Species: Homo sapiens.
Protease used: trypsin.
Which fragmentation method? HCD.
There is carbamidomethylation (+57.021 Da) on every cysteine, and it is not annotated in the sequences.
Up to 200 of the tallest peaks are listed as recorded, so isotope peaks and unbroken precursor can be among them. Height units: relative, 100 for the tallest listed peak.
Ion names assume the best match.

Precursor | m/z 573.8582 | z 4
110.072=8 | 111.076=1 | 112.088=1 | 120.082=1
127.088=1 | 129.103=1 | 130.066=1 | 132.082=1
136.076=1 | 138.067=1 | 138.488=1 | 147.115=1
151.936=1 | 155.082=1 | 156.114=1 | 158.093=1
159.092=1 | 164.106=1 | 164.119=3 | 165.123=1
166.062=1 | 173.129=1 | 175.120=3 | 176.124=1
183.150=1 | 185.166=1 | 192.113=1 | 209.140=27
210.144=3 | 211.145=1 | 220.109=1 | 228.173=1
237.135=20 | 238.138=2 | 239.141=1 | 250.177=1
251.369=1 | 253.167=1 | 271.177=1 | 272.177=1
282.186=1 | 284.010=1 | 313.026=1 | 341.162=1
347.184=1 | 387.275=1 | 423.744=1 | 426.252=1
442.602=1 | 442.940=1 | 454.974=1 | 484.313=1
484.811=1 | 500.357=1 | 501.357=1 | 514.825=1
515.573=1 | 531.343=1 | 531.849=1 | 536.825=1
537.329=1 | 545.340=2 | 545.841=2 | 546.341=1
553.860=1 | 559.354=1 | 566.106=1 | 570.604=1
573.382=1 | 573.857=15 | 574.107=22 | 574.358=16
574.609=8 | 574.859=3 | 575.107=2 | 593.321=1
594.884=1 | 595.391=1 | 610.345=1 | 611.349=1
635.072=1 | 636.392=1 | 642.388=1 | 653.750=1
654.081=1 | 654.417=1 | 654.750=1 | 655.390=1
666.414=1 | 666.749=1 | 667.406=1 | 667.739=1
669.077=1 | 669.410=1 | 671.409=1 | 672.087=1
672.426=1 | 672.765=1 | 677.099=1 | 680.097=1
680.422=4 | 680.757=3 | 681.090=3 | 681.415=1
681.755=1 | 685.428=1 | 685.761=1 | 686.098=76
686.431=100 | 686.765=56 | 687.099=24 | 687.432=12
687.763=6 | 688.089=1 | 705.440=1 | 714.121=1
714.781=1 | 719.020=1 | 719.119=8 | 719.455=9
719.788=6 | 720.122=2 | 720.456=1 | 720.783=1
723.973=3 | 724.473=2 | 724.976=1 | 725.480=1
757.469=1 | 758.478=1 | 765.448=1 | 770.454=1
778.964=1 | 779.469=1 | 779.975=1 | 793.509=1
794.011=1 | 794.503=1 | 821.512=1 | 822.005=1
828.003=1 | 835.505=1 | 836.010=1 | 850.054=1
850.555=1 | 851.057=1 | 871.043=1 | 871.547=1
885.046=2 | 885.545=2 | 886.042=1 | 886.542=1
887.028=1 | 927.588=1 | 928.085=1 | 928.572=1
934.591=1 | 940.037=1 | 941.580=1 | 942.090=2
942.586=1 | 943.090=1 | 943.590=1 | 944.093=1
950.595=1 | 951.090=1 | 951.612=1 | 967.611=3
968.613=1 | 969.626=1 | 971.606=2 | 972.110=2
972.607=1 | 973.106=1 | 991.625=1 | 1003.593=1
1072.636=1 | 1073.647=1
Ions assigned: 175.120: y1 | 387.275: y3 | 500.357: y4 | 757.469: y6 | 967.611: y8 | 484.313: y8^2+ | 723.973: y12^2+ | 951.612: y15^2+ | 653.750: y16^3+ | 686.098: y17^3+ | 514.825: y17^4+ | 719.119: y18^3+ | 237.135: b2 | 423.744: b7^2+ | 442.602: b11^3+ | 669.077: b17^3+ | 158.093: y1-17 | 271.177: y2-17 | 793.509: y13-17^2+ | 850.054: y14-17^2+ | 971.606: y16-17^2+ | 209.140: a2 | 573.857: prec^4+ | 127.088: PG-28 internal | 155.082: PG internal | 183.150: PL-28 internal | 211.145: PL internal | 341.162: PGW internal | 610.345: PGWLR internal | 110.072: imm(H) | 112.088: imm(R-17) | 159.092: imm(W) | 111.076: imm(H) iso1 | 176.124: y1 iso1 | 210.144: a2 iso1 | 238.138: b2 iso1 | 239.141: b2 iso2 | 272.177: y2-17 iso1 | 442.940: b11^3+ iso1 | 484.811: y8^2+ iso1 | 501.357: y4 iso1 | 574.107: prec^4+ iso1 | 574.358: prec^4+ iso2 | 574.609: prec^4+ iso3 | 611.349: PGWLR internal iso1 | 654.081: y16^3+ iso1 | 654.417: y16^3+ iso2 | 654.750: y16^3+ iso3 | 669.410: b17^3+ iso1 | 686.431: y17^3+ iso1 | 686.765: y17^3+ iso2 | 687.099: y17^3+ iso3 | 719.455: y18^3+ iso1 | 719.788: y18^3+ iso2 | 720.122: y18^3+ iso3 | 724.473: y12^2+ iso1 | 724.976: y12^2+ iso2 | 725.480: y12^2+ iso3 | 758.478: y6 iso1 | 794.011: y13-17^2+ iso1 | 850.555: y14-17^2+ iso1 | 851.057: y14-17^2+ iso2 | 968.613: y8 iso1 | 972.110: y16-17^2+ iso1 | 972.607: y16-17^2+ iso2 | 973.106: y16-17^2+ iso3
First choice: HVPGWLRPLLRPLAWLVLR (confidence 90%)
Chemical formula: C112H178N32O20; Monoisotopic mass: 2291.3895 Da; Matched intensity: 84%; Bond coverage: 11 of 18; Organism: Homo sapiens; Order taken from the database: W5-R7, P8-R11, P12-L13, A14-W15